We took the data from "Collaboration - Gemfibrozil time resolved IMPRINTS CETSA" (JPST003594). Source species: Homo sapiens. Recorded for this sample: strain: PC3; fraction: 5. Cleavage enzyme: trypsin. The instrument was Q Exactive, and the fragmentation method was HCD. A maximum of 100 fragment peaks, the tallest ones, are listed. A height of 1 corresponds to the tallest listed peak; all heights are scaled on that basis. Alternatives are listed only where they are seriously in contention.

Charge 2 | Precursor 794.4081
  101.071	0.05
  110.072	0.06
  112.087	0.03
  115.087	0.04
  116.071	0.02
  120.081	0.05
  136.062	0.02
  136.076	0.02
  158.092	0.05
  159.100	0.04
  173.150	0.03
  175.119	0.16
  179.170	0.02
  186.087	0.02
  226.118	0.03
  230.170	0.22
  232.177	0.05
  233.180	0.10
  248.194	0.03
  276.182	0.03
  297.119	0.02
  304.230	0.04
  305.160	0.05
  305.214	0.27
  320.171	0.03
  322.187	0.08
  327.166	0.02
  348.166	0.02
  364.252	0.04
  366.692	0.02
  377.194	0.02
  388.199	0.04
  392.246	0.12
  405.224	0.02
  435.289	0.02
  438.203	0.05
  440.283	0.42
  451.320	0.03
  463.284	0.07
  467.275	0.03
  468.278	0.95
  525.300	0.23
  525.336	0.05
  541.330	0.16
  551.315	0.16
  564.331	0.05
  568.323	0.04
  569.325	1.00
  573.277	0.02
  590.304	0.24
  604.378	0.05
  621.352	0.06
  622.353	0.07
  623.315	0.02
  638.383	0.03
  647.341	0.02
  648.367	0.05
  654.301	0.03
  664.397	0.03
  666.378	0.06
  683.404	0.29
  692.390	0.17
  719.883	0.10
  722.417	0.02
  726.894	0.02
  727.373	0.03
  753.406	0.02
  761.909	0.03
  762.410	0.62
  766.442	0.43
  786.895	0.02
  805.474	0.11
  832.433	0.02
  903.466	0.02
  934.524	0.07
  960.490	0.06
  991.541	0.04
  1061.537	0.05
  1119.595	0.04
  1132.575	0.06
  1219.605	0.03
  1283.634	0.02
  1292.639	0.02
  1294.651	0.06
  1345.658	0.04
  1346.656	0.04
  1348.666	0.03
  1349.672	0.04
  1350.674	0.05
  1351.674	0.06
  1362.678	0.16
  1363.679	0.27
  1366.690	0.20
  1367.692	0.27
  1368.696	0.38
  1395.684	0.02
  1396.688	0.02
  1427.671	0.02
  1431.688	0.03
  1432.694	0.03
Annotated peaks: precursor-CH4SO++ 762.410; cleaved tag 305.214; y5-CH4SO 590.304; b5 692.390; y1 175.119; b1 392.246; b6 805.474; y2 322.187; b2 463.284; b7 934.524; y9-CH4SO 960.490; y11-CH4SO 1132.575; b4 621.352; y10-CH4SO 1061.537; y1-NH3 158.092; imm. Q 101.071; imm. F 120.081; y2-NH3 305.160; b3 564.331; b8 991.541; a1 364.252; b9 1119.595; imm. R-NH3 112.087; y5 654.301; a5 664.397; y7-CH4SO 832.433; y8-CH4SO 903.466; y3-CH4SO 405.224; b11-H2O M+1 1396.688; b11-H2O 1395.684; a2 435.289
Possible sequences:
- (tmtpro)-SATGALEGQM(ox)FR: probable, 90%
Mass error: -1.9 ppm
Share of listed intensity explained: 27%
Bond coverage: 11 of 11